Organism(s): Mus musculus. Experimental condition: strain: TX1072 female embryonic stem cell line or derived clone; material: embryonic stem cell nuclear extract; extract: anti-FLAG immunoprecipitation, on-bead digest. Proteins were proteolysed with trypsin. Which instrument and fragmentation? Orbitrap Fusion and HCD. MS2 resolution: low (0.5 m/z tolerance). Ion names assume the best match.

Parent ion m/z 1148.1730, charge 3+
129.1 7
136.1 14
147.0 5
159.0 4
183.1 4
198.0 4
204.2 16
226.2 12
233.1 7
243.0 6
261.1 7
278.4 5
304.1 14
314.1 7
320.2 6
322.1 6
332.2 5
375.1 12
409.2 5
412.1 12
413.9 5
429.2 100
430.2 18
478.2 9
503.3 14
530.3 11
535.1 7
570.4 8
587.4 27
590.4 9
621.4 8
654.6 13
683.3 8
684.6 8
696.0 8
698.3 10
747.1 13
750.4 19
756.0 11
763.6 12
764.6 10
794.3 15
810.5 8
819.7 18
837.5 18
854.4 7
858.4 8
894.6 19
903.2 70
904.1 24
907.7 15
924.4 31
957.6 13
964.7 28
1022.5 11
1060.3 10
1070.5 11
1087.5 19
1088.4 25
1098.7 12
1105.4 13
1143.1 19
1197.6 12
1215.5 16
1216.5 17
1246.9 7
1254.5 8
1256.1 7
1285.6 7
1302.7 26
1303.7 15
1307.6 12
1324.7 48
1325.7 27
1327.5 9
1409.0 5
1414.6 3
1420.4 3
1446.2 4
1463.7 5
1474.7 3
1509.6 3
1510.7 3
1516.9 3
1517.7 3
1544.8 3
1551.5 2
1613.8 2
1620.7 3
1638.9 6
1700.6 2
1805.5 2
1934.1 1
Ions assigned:
y1 147.0
y2 204.2
y3 332.2
y4 429.2
y5 530.3
y6 587.4
y7 750.4
y8 837.5
y9 924.4
y10 1087.5
y11 1215.5
y12 1302.7
y14 1544.8
y15(2+) 854.4
y16(2+) 903.2
y22(2+) 1256.1
b2 159.0
b3 322.1
b4 409.2
b14 1509.6
b15(2+) 819.7
y1-H2O 129.1
y3-H2O 314.1
y6-NH3 570.4
y11-H2O 1197.6
y12-NH3 1285.6
b3-H2O 304.1
b5-H2O 478.2
b7-H2O 698.3
b15-NH3 1620.7
b15-H2O(2+) 810.5
b19(2+) or y10-NH3 1070.5
Imm-Y 136.1
y4 13C 430.2
y12 13C 1303.7
b14 13C 1510.7
Best hit: ASYSSGYQSHQGQQQPYNQSQYSSYGTPQGK as its M+1 isotope
Certainty: tentative, 60%
Lower-ranked matches: ASYSSGYQ[Deamidated]SHQGQQQPYNQSQYSSYGTPQGK (speculative, 25%); something unlisted (speculative, 15%)
Either deamidation, or the instrument picked a heavier isotope.
Precursor neutral mass: 3441.497 Da (M+1 peak)